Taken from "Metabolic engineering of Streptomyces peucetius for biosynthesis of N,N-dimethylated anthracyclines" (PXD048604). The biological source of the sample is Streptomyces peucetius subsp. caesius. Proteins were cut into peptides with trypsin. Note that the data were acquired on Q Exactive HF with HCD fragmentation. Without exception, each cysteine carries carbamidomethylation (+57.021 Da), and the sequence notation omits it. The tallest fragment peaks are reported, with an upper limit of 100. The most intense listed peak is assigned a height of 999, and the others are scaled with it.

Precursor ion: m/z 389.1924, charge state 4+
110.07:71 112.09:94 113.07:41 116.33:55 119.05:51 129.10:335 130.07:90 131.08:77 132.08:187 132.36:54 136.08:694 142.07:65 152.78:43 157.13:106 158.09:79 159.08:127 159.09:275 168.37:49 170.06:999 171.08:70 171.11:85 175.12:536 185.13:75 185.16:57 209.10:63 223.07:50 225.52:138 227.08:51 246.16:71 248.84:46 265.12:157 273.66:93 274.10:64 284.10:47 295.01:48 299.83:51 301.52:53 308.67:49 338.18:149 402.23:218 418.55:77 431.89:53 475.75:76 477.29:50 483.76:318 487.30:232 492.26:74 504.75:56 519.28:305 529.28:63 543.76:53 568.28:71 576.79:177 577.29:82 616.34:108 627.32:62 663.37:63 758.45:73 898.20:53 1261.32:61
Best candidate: WGGTDAYKESQRR
Chance of being right: 0.99
Elemental formula: C66H100N22O22 | Calculated monoisotopic mass: 1552.7383 Da | Mass error: +1.4 ppm | Share of listed intensity explained: 44% | Bonds covered: 8 of 12 | Observed mass: 1552.740 Da | Residues the ladder does not order: W1-G3, S10-R12
Identified fragments: {"136.08": "Imm-Y", "175.12": "y1", "483.76": "y7^2", "519.28": "y8^2", "159.09": "Imm-W", "402.23": "y6^2", "576.79": "y9^2", "338.18": "y5^2", "159.08": "int(GT)", "112.09": "Imm-R-NH3", "273.66": "y4^2", "158.09": "y1-NH3", "131.08": "int(GT-CO)", "418.55": "y10^3", "568.28": "y9-NH3^2", "274.10": "int(GTD)", "627.32": "y10^2"}